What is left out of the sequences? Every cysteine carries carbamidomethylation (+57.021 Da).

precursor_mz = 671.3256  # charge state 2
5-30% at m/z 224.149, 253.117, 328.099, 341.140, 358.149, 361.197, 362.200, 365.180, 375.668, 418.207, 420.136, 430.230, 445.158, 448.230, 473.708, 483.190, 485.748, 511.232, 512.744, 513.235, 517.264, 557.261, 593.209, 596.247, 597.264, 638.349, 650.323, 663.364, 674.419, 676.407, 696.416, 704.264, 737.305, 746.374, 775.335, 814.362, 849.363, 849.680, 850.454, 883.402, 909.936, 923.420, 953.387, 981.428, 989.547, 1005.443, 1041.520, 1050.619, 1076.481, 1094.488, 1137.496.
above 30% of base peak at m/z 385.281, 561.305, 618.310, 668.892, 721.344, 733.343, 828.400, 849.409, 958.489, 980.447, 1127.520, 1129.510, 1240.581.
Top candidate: TIFMQCISWR
Conf.: 99%
Formula: C60H92N16O15S2 | Error: -0.2 ppm | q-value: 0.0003 | Protein's organism: Mus musculus | Precursor neutral mass: 1340.637 Da | Order taken from the database: W9-R10
Matched peaks:
361.20,y2
448.23,y3
561.31,y4
721.34,y5
849.41,y6
980.45,y7
1127.52,y8
1240.58,y9
420.14,int(MQC)

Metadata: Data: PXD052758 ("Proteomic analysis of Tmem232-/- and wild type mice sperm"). The sample under study is from Mus musculus. Recorded for this sample: material: sperm from caudal epididymis; time: 8 weeks old; multiplexed genotypes: Tmem232 knockout and wild type. The proteins underwent trypsin digestion. Instrument of acquisition: timsTOF Pro. Multiply charged fragments may be listed at their singly charged m/z, since the data were charge-deconvoluted.